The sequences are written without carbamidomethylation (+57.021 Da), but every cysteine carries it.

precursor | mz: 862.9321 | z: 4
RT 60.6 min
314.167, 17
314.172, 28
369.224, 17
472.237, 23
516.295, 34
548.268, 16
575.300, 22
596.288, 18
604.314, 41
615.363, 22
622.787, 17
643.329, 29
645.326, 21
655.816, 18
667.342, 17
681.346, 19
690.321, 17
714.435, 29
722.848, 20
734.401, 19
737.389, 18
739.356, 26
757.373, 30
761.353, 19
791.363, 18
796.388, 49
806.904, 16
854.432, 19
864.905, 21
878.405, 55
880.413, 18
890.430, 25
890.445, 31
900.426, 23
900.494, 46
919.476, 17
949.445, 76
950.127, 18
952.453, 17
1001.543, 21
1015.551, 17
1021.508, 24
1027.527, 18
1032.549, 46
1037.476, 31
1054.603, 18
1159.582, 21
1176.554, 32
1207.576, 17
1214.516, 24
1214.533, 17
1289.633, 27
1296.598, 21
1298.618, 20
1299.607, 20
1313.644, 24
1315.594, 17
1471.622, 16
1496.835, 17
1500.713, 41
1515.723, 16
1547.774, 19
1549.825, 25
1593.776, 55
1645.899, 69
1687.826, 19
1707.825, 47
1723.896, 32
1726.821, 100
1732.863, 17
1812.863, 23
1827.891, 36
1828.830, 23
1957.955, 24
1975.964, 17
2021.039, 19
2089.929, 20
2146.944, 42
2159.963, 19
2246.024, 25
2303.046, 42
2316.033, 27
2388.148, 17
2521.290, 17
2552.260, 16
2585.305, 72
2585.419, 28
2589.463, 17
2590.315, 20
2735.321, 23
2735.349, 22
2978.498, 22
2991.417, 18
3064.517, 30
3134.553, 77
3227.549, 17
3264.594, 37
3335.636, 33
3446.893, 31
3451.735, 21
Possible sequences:
#1 LAEASIEGEKLGDDAITDFLAINLASTDYAGHK, near certain
Modifications: none; Molecular formula: C151H238N38O54; Cleavages seen: 18 of 32; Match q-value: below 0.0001; Protein: Alkaline phosphatase family protein (D1632_07150, A0A3M7LBP6); Position in protein: 280-312; Taxon: Chryseobacterium nematophagum; Measured neutral mass: 3447.699 Da
What each peak is:
314.172 → b3
472.237 → b5
575.300 → y5
645.326 → y12(2+)
690.321 → y6
737.389 → y14(2+)
791.363 → y7
806.904 → b16(2+)
878.405 → y8
900.426 → b9
949.445 → y9
1176.554 → y11
1289.633 → y12
1313.644 → b13
1957.955 → b19-H2O
1975.964 → b19
2021.039 → y19
2735.349 → y26
3064.517 → y29
3264.594 → y31
3335.636 → y32

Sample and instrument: Biological source: Chryseobacterium nematophagum. The digestion used trypsin. Instrument of acquisition: timsTOF HT.